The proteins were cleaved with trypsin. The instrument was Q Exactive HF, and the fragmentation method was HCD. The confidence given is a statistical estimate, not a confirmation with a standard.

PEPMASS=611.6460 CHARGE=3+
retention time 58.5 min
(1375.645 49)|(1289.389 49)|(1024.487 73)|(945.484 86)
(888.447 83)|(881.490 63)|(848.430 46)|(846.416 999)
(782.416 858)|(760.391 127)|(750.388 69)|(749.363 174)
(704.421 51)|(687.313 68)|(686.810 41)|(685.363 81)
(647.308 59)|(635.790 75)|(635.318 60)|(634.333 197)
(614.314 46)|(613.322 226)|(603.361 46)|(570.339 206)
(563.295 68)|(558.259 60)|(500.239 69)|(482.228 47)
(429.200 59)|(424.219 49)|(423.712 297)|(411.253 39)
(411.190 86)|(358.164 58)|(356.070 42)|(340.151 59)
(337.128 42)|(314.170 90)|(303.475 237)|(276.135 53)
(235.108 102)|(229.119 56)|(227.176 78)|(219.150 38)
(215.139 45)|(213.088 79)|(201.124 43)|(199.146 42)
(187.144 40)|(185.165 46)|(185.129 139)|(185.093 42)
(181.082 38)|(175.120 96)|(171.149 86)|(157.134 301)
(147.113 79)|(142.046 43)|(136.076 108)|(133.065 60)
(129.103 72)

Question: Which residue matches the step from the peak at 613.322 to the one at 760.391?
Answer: The gap amounts to 147.069; the matching residue is phenylalanine (F) at residue mass 147.068.

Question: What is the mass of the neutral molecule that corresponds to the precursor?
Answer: 1831.916 Da, found by subtracting 1.00728 from the m/z and multiplying the difference by 3.

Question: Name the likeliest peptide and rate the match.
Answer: AIELDAFQVPDAQM[+15.9949]LR, probability 0.98

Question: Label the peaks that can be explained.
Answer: 157.134 -> a2+, 175.120 -> y1+, 185.093 -> internal-PD-CO, 185.129 -> b2+, 201.124 -> internal-LD-CO, 213.088 -> internal-PD, 229.119 -> internal-LD, 276.135 -> internal-FQ, 314.170 -> b3+, 340.151 -> internal-ELD-H2O, 358.164 -> internal-ELD, 423.712 -> y7++, 429.200 -> internal-ELDA, 563.295 -> y4+, 570.339 -> y5-CH4SO+, 613.322 -> b6+, 634.333 -> y5+, 685.363 -> y6-CH4SO+, 749.363 -> y6+, 760.391 -> b7+, 782.416 -> y7-CH4SO+, 846.416 -> y7+, 881.490 -> y8-CH4SO+, 888.447 -> b8+, 945.484 -> y8+

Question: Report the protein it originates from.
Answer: ATP-dependent DNA helicase 2 subunit 1 (Irbp, Q23976), residues 225 to 240.

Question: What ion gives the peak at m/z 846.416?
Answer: Ion: y7+. m/z: 846.416. Corresponds to the last 7 residues (PDAQMLR), charge 1+.